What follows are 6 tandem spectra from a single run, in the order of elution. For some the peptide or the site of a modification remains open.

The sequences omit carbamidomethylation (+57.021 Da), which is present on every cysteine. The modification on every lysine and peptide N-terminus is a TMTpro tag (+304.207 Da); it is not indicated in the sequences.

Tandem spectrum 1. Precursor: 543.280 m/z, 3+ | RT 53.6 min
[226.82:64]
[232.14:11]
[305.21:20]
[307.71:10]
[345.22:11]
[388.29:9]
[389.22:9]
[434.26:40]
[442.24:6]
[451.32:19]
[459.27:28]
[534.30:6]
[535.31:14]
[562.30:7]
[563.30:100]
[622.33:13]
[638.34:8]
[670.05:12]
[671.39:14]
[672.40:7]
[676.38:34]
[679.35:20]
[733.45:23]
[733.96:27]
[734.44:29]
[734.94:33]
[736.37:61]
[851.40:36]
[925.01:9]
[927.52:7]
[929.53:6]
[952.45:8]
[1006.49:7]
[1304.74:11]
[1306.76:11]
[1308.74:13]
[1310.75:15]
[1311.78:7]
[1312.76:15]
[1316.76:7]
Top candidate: EELTN(deam)GGYNIGR (confidence 0.99)
Elemental formula: C63[13C]7H111N17[15N]2O25 | Share of listed intensity explained: 52% | Bond coverage: 10 of 11
Ions assigned:
232.14  y2
305.21  intact tag
345.22  y3
434.26  b1
442.24  y4-NH3
459.27  y4
535.31  a2
563.30  b2
622.33  y5
676.38  b3
679.35  y6
736.37  y7
851.40  y8
952.45  y9
1006.49  b7

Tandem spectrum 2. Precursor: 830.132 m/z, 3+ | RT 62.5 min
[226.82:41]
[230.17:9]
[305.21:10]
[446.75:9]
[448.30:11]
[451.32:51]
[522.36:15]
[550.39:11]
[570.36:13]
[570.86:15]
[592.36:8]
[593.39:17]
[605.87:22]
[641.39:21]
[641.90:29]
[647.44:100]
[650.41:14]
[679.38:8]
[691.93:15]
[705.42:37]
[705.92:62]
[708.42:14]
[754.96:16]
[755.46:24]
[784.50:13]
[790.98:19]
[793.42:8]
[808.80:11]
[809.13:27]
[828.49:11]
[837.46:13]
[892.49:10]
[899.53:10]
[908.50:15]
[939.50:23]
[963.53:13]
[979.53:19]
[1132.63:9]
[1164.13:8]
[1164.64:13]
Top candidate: NM(ox)INVALNN(deam)GTLQHPVK (confidence 0.85); NM(ox)INVALN(deam)NGTLQHPVK (confidence 0.15)
These differ only in where the modification sits.
Elemental formula: C96[13C]14H184N26[15N]4O32S | Share of listed intensity explained: 37% | Bond coverage: 9 of 16
Ions assigned, taking the likeliest candidate:
305.21  intact tag
451.32  y1
550.39  y2
592.36  y8(2+)
647.44  y3
679.38  b3
784.50  y4
793.42  b4
808.80  p-CH4SO(3+)
809.13  p-CH4SO(3+)+i
828.49  b5-CH4SO
892.49  b5
899.53  b6-CH4SO
963.53  b6

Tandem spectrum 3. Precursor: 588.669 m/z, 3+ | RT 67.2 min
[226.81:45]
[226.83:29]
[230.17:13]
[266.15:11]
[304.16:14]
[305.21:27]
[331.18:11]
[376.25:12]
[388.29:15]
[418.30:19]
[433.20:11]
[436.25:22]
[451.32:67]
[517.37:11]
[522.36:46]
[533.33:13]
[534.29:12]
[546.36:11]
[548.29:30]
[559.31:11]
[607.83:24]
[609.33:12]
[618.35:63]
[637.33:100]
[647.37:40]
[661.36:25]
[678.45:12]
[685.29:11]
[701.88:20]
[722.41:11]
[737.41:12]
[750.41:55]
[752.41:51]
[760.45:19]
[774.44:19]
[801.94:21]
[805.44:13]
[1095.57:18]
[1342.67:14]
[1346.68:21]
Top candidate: INDLTN(-nh3)HFAK (confidence 0.70); other (confidence 0.30)
Ions assigned:
305.21  intact tag
418.30  b1
451.32  y1
522.36  y2
548.29  b7(2+)
607.83  y8-H2O(2+)
647.37  b3
760.45  b4
1095.57  b7

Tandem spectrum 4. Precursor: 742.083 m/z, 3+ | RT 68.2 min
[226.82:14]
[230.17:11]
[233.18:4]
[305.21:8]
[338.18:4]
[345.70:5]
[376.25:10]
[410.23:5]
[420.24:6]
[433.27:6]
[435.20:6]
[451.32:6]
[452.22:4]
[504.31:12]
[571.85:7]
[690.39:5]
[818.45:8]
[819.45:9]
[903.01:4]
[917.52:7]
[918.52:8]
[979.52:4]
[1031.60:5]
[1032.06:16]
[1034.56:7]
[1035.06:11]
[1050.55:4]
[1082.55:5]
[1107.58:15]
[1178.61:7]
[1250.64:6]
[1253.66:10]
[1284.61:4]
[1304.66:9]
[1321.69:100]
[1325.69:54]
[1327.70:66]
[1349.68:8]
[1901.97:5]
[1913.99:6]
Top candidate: no reliable match

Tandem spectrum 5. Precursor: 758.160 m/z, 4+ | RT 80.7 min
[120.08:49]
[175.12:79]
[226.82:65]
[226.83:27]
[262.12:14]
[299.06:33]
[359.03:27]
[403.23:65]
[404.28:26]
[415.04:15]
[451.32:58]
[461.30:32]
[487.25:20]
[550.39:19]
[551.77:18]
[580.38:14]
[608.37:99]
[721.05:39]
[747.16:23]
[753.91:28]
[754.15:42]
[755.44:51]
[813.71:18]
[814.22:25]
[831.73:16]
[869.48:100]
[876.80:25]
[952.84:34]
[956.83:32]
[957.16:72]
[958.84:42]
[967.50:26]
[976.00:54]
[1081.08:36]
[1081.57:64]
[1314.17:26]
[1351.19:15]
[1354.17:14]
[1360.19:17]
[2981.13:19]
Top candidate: VGFFNPIASEKEEGT(fo)RLDLDR (confidence 0.80); other (confidence 0.20)
Ions assigned:
120.08  immonium F
175.12  y1
262.12  internal FN
403.23  y3
404.28  b1
461.30  b2
487.25  y8(2+)
551.77  y9(2+)
580.38  a3
608.37  b3
721.05  y16(3+)
753.91  p-NH3(4+)
754.15  p-NH3(4+)+i
755.44  b4
869.48  b5
967.50  y14-NH3(2+)
976.00  y14(2+)
1081.08  y16(2+)
1081.57  y16(2+)+i

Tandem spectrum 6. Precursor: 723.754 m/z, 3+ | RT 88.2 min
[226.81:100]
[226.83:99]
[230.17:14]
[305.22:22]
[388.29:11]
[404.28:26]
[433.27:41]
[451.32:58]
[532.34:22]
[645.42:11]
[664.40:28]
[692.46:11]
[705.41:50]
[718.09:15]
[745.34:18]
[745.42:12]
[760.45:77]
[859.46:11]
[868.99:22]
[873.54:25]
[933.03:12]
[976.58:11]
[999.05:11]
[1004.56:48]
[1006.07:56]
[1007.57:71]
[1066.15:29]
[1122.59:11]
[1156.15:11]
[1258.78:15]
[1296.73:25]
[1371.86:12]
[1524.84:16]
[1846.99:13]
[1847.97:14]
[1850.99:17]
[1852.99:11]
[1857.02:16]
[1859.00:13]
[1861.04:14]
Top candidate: QVIDIPNLIELQK, carrying a calcium ion in place of two protons (+37.947 Da) at an undetermined site (confidence 0.90)
From protein: DNA-directed RNA polymerase subunit beta (rpoB, Q6MJ09) | Location: 32-44
Ions assigned:
305.22  intact tag
433.27  b1
451.32  y1
532.34  b2
645.42  b3
692.46  y3
705.41  y9(2+)
718.09  p-NH3(3+)
760.45  b4
859.46  y4
868.99  y12(2+)
873.54  b5
1296.73  y8
1524.84  y10

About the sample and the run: Digestion of the proteins employed trypsin. The mass spectrometer used for acquisition was Orbitrap Fusion Lumos.